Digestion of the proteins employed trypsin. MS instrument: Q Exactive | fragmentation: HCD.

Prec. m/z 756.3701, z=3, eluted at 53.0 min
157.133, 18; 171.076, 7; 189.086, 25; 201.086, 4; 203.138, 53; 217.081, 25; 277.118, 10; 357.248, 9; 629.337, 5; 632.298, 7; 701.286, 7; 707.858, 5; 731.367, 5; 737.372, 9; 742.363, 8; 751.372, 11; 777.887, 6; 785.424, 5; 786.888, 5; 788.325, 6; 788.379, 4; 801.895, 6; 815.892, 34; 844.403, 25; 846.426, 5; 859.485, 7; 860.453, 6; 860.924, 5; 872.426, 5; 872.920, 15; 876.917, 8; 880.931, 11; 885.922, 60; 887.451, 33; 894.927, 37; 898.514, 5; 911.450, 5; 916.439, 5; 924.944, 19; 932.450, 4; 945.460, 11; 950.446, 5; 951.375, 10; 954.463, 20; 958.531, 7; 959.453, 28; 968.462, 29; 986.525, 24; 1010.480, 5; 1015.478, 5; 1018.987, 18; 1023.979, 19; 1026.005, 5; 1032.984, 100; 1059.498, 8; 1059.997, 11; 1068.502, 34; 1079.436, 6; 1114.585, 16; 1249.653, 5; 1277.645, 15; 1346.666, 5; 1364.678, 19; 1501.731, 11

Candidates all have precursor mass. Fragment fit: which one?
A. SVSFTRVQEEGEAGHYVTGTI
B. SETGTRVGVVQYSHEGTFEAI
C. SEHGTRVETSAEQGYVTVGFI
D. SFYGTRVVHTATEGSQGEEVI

SETGTRVGVVQYSHEGTFEAI, option B.

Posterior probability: 99%
Marked peaks: 189.086 -> a(2), 201.086 -> internal-EA, 203.138 -> y(2), 217.081 -> b(2), 277.118 -> internal-FE, 632.298 -> b(6), 731.367 -> b(7), 742.363 -> b(14)-H2O++, 751.372 -> b(14)++, 815.892 -> b(15)++, 844.403 -> b(16)++, 885.922 -> b(17)-H2O++, 887.451 -> b(9), 894.927 -> b(17)++, 958.531 -> a(10), 959.453 -> b(18)-H2O++, 968.462 -> b(18)++, 986.525 -> b(10), 1023.979 -> b(19)-H2O++, 1026.005 -> y(19)++, 1032.984 -> b(19)++, 1059.498 -> b(20)-H2O++, 1059.997 -> b(20)-NH3++, 1068.502 -> b(20)++, 1114.585 -> b(11), 1249.653 -> a(12), 1277.645 -> b(12), 1346.666 -> b(13)-H2O, 1364.678 -> b(13), 1501.731 -> b(14)